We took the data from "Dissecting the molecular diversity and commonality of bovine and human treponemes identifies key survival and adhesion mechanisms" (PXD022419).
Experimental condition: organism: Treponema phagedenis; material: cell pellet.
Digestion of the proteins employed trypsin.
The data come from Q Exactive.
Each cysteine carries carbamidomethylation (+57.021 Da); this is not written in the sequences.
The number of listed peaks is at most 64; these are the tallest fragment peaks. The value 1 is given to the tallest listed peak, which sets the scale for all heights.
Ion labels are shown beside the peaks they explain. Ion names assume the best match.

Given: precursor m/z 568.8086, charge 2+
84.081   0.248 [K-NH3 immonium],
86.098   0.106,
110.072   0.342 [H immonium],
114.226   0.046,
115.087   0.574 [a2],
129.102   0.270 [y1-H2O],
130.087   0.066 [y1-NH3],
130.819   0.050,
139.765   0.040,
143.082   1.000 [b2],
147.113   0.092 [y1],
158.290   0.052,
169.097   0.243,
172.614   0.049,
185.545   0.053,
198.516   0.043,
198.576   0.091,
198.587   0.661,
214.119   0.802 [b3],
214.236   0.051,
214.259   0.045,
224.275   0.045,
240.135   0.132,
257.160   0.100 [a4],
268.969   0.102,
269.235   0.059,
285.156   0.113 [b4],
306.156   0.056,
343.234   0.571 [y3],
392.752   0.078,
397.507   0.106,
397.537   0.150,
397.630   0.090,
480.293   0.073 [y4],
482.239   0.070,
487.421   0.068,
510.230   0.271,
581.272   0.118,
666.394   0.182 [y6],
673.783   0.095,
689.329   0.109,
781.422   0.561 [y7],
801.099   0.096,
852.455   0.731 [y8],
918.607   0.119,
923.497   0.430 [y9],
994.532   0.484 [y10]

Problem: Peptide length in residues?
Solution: The peptide is 12 residues long.

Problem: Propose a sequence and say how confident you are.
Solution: AAAAADVSHPVK (confidence 99%)

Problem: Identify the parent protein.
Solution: Putative sodium/glutamine symporter GlnT (glnT, A0A0B7GUF9, Treponema phagedenis), residues 283 to 294.

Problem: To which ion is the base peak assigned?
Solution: The annotation at m/z 143.082 is b2, which stands for the first 2 residues (AA), charge 1+.